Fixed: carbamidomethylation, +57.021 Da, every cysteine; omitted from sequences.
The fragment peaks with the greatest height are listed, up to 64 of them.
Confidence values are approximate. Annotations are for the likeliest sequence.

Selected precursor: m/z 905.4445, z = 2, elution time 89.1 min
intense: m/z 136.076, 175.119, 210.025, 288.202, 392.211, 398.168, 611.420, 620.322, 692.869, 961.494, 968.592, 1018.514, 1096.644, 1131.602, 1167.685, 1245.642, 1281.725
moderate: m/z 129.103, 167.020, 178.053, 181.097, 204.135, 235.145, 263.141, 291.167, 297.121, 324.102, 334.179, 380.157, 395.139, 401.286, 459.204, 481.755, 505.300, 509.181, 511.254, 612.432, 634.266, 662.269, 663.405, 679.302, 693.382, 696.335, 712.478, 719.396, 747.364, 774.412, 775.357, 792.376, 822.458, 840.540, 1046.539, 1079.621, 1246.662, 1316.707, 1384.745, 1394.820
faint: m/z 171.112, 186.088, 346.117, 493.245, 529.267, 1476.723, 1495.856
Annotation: 204.135 [y2+ +GK]; 291.167 [y3+ +S]; 392.211 [y4+ +T]; 505.300 [y5+ +I]; 620.322 [y6+ +D]; 719.396 [y7+ +V]; 961.494 [y10+ +GGQ]; 1018.514 [y11+ +G]; 1131.602 [y12+ +L]; 1245.642 [y13+ +N]; 1476.723 [y15+ +CA]; 171.112 [b2+ +GI]; 334.179 [b3+ +Y]; 792.376 [b7+]; 129.103 [y1-H2O+]; 662.269 [b6-NH3+]; 775.357 [b7-NH3+]; 346.117 [int CAN]; 395.139 [int YCA]; 459.204 [int CANL]; 509.181 [int YCAN]; 136.076 [immonium Y]
Peptide call: GIYCANLGGGQVDITSGK 99%
Mods: only the fixed ones
Molecular formula: C76H124N22O27S
Calculated mass: 1808.8727 Da
Intensity explained: 39%
Bond coverage: 12 of 17
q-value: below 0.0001
Protein: Metalloprotease TldD (PA4474, Q9HVU7)
Residues: 383-400
Species: Pseudomonas aeruginosa
Precursor neutral mass: 1808.874 Da
Residues whose order the peaks leave open: G1-I2, C4-A5, G9-Q11, G17-K18
Apparently also in the isolation window: EGQTLNAQQQTPLILR, 2+, precursor 905.49. Ions: 175.119 [y1+]; 288.202 [y2+]; 401.286 [y3+]; 712.478 [y6+]; 968.592 [y8+]; 1096.644 [y9+]; 1167.685 [y10+]; 1281.725 [y11+]; 1394.820 [y12+]; 1495.856 [y13+]

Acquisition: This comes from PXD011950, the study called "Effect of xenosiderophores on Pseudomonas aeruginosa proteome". The biological material was derived from Pseudomonas aeruginosa PAO1. Recorded for this sample: strain: PAO1; material: cell lysate; medium: iron-starvation medium. Proteolytic enzyme: trypsin. Analysis was carried out on Q Exactive.